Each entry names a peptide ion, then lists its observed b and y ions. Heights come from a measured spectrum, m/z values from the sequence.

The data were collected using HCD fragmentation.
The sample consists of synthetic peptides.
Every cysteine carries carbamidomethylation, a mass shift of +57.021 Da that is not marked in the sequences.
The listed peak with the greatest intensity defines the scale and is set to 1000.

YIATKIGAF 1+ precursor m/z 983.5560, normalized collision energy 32
166.0863 / 40 y1
237.1234 / 50 y2
277.1547 / 840 b2
294.1448 / 40 y3
348.1918 / 560 b3
407.2289 / 90 y4
449.2395 / 560 b4
535.3239 / 480 y5
577.3344 / 450 b5
636.3715 / 240 y6
690.4185 / 1000 b6
707.4086 / 180 y7
747.4399 / 350 b7
818.4771 / 250 b8

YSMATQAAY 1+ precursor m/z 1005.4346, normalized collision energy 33
182.0812 / 692 y1
251.1026 / 865 b2
253.1183 / 461 y2
382.1431 / 750 b3
452.2140 / 442 y4
453.1802 / 1000 b4
554.2279 / 615 b5
682.2865 / 365 b6
753.3236 / 500 b7

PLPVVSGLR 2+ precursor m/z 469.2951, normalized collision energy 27
175.1190 / 10 y1
211.1441 / 280 b2
345.2245 / 20 y3
364.2267 / 940 y7²⁺
420.7687 / 50 y8²⁺
432.2565 / 70 y4
531.3250 / 240 y5
630.3933 / 80 y6
727.4461 / 1000 y7
840.5302 / 20 y8

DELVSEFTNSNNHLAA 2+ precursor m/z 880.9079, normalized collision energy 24
161.0921 / 20 y2
245.0768 / 470 b2
358.1609 / 1000 b3
411.2350 / 40 y4
457.2293 / 370 b4
525.2780 / 50 y5
544.2613 / 80 b5
639.3209 / 40 y6
652.7969 / 30 y12²⁺
673.3039 / 70 b6
702.3311 / 40 y13²⁺
726.3529 / 130 y7
758.8732 / 70 y14²⁺
820.3723 / 70 b7
840.3959 / 180 y8
921.4200 / 40 b8
941.4435 / 250 y9
1088.5120 / 290 y10
1217.5546 / 110 y11
1304.5865 / 450 y12
1403.6550 / 60 y13

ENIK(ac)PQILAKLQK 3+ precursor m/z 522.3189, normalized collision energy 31
147.1128 / 40 y1
244.0928 / 80 b2
275.1714 / 30 y2
350.7394 / 20 y6²⁺
357.1768 / 20 b3
388.2554 / 50 y3
471.3108 / 40 y8²⁺
516.3504 / 50 y4
519.8372 / 1000 y9²⁺
527.2824 / 30 b4
587.3875 / 150 y5
604.8899 / 330 y10²⁺
661.4319 / 30 y11²⁺
700.4716 / 200 y6
752.3937 / 20 b6
813.5557 / 180 y7
941.6143 / 40 y8
1038.6670 / 140 y9

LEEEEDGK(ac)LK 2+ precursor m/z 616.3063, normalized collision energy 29
147.1128 / 90 y1
243.1339 / 660 b2
260.1969 / 110 y2
372.1765 / 110 b3
430.3024 / 30 y3
487.3239 / 240 y4
495.2429 / 20 y8²⁺
501.2191 / 30 b4
559.7642 / 10 y9²⁺
602.3508 / 280 y5
731.3934 / 320 y6
860.4360 / 370 y7
989.4786 / 1000 y8
1118.5211 / 220 y9

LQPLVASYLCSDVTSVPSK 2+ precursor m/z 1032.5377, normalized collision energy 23
242.1499 / 225 b2
331.1976 / 1000 y3
339.2027 / 25 b3
430.2660 / 62 y4
452.2867 / 75 b4
517.2980 / 62 y5
551.3552 / 188 b5
618.3457 / 75 y6
622.3923 / 137 b6
709.4243 / 62 b7
717.4141 / 25 y7
832.4411 / 25 y8
872.4876 / 62 b8
911.9664 / 850 y17²⁺
919.4731 / 75 y9
985.5717 / 75 b9
1079.5038 / 137 y10
1145.6023 / 12 b10
1192.5878 / 137 y11
1355.6511 / 62 y12
1442.6832 / 100 y13
1446.7297 / 25 b13
1513.7203 / 125 y14
1547.7775 / 12 b14
1612.7887 / 25 y15
1733.8778 / 38 b16
1822.9255 / 38 y17

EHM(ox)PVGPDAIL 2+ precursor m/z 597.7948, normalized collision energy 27
132.1019 / 80 y1
245.1860 / 150 y2
267.1088 / 30 b2
414.1442 / 90 b3
440.1869 / 160 b8²⁺
475.7055 / 720 b9²⁺
528.3028 / 20 y5
532.2475 / 100 b10²⁺
585.3243 / 40 y6
610.2654 / 180 b5
667.2868 / 80 b6
879.3665 / 120 b8
950.4036 / 1000 b9
1063.4877 / 120 b10

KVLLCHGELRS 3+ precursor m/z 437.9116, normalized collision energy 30
106.0499 / 30 y1
228.1707 / 30 b2
262.1510 / 20 y2
341.2547 / 20 b3
349.6826 / 180 y6²⁺
375.2350 / 130 y3
376.2178 / 40 b6²⁺
404.7285 / 10 b7²⁺
429.6980 / 340 y7²⁺
454.3388 / 30 b4
469.2498 / 20 b8²⁺
486.2400 / 310 y8²⁺
504.2776 / 60 y4
542.7820 / 1000 y9²⁺
561.2991 / 400 y5
592.3162 / 730 y10²⁺
614.3694 / 40 b5
698.3580 / 170 y6
858.3887 / 120 y7
971.4727 / 60 y8

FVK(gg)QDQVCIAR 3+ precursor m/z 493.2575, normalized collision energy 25
175.1190 / 50 y1
246.1561 / 90 y2
247.1441 / 140 b2
260.1390 / 120 y4²⁺
309.6732 / 60 y5²⁺
359.2401 / 190 y3
366.6874 / 60 b5²⁺
373.7025 / 10 y6²⁺
430.7167 / 90 b6²⁺
431.2160 / 60 y7²⁺
480.2509 / 40 b7²⁺
489.2820 / 50 b3
495.2453 / 10 y8²⁺
519.2708 / 1000 y4
616.3142 / 550 y9²⁺
616.8082 / 270 b9²⁺
618.3392 / 380 y5
665.8484 / 80 y10²⁺
732.3675 / 60 b5
746.3978 / 40 y6
860.4261 / 170 b6
861.4247 / 120 y7
959.4945 / 40 b7
989.4833 / 20 y8

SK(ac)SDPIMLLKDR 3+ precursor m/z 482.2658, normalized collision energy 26
175.1190 / 50 y1
258.1448 / 220 b2
266.1661 / 10 y4²⁺
290.1459 / 20 y2
322.7081 / 20 y5²⁺
345.1768 / 30 b3
388.2284 / 70 y6²⁺
418.2408 / 90 y3
460.2038 / 50 b4
493.2968 / 670 y8²⁺
531.3250 / 130 y4
550.8102 / 120 y9²⁺
557.2566 / 30 b5
594.3263 / 1000 y10²⁺
644.4090 / 160 y5
670.3406 / 80 b6
679.3790 / 50 y11²⁺
775.4495 / 240 y6
801.3811 / 40 b7
888.5335 / 20 y7
985.5863 / 40 y8

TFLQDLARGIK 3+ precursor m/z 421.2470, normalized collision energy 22
147.1128 / 10 y1
249.1234 / 140 b2
329.2239 / 20 y6²⁺
386.7374 / 20 y7²⁺
450.7667 / 130 y8²⁺
507.3087 / 1000 y9²⁺
580.8430 / 150 y10²⁺
772.4676 / 20 y7